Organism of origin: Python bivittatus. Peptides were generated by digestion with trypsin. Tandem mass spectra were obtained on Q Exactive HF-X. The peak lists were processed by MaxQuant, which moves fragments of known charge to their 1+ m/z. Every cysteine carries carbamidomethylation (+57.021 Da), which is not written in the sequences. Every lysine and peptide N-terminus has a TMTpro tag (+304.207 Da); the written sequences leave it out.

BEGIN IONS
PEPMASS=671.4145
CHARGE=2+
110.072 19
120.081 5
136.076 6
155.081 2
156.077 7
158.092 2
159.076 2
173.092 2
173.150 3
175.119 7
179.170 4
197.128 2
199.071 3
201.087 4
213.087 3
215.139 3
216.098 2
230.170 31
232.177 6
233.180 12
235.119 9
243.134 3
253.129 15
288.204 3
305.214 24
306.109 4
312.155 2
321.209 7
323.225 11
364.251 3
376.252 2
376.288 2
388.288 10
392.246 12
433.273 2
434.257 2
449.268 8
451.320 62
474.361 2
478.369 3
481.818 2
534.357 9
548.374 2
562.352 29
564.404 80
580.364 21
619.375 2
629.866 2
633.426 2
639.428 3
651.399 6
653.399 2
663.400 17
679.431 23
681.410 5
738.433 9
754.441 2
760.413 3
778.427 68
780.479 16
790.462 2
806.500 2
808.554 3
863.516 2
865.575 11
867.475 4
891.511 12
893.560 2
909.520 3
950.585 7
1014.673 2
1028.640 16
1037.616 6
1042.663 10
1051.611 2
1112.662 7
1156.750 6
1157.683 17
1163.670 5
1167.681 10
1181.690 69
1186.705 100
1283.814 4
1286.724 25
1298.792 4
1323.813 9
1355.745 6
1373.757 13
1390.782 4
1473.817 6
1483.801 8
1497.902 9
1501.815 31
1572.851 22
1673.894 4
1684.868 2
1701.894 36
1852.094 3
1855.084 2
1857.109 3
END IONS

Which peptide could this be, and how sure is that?
SGITN[+0.9840]LK (prob. 99%)

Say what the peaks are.
451.32: y1
564.40: y2
679.43: y3
780.48: y4
893.56: y5
950.59: y6
392.25: b1
449.27: b2
562.35: b3
663.40: b4
778.43: b5
891.51: b6
760.41: b5-18
364.25: a1
534.36: a3
863.52: a6
305.21: intact tag

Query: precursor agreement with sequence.
-1.2 ppm, based on a calculated m/z of 671.4153.

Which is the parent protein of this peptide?
Sorbin and SH3 domain-containing protein 2 isoform X1 (SORBS2, A0A9F5MUI1), residues 99 to 105.

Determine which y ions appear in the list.
y1, y2, y3, y4, y5 and y6.